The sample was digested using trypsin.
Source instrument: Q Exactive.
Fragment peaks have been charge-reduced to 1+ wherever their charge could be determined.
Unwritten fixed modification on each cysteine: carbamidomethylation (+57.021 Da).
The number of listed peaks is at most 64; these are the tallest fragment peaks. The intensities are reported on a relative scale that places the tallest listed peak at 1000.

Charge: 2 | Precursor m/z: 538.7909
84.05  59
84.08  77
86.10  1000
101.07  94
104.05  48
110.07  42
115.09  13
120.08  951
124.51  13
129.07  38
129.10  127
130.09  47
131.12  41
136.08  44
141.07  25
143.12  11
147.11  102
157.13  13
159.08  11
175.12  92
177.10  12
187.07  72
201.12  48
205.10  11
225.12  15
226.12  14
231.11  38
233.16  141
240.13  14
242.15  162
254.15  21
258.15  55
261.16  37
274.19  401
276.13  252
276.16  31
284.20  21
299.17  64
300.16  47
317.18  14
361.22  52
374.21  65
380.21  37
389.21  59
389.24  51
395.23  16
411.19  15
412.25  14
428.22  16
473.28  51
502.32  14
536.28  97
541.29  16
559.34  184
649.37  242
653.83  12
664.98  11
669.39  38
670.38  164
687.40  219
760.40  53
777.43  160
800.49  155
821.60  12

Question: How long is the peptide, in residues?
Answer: 9 residues in total.

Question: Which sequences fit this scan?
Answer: ADIQLFDVR
Posterior probability: 0.99

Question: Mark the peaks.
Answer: 175.12 y1, 274.19 y2, 389.21 y3, 536.28 y4, 649.37 y5, 777.43 y6, 187.07 b2, 300.16 b3, 428.22 b4, 760.40 y6-NH3, 380.21 y6-H2O++, 411.19 b4-NH3, 159.08 a2, 233.16 int. LF-CO, 242.15 int. IQ, 261.16 int. LF, 84.05 Q-NH3 immonium, 86.10 L/I immonium, 101.07 Q immonium, 120.08 F immonium

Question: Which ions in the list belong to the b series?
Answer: b2, b3 and b4.

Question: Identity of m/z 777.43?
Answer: The ion y6 gives the peak at m/z 777.43; it corresponds to the last 6 residues (QLFDVR), charge 1+.